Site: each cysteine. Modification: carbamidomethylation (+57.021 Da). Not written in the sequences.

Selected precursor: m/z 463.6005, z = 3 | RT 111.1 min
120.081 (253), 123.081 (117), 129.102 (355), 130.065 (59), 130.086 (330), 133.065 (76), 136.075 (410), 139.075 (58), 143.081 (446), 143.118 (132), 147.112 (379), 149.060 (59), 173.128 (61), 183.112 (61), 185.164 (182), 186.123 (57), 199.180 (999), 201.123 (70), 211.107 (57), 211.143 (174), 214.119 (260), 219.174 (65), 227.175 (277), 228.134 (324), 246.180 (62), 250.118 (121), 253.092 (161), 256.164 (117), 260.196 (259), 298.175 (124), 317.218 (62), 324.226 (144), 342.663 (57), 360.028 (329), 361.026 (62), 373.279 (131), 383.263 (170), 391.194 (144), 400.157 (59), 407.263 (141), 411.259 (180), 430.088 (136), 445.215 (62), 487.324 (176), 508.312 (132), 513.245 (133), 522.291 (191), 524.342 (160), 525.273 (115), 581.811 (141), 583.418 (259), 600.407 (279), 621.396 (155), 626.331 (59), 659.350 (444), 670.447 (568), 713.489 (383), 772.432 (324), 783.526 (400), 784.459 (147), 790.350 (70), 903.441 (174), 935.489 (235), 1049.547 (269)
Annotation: 147.11 -> y1 +K, 260.20 -> y2 +L, 407.26 -> y3 +F, 522.29 -> y4 +D, 659.35 -> y5 +H, 772.43 -> y6 +L, 935.49 -> y7 +Y, 1049.55 -> y8 +N, 525.27 -> y8^2, 581.81 -> y9^2 +L, 227.18 -> b2 +LL, 129.10 -> y1-H2O, 130.09 -> y1-NH3, 199.18 -> a2, 391.19 -> LNY internal, 400.16 -> HDF internal, 513.25 -> LHDF internal, 120.08 -> imm(F), 136.08 -> imm(Y)
Proposed peptides:
  LLLNYLHDFLK	99%
Modifications: none
Theoretical neutral mass: 1387.7864 Da
Explained intensity: 43%
Protein: Mortality factor 4-like protein 1 (MORF4L1, Q9UBU8)
Position in protein: 325-335
Neutral mass: 1387.780 Da
Residues whose order the peaks leave open: none

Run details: The biological source of the sample is Homo sapiens. Experimental condition: run type: fraction series; strain: HEK293; material: cells; dose: 1 mg peptide; fraction: 04. Ion dissociation was performed by HCD.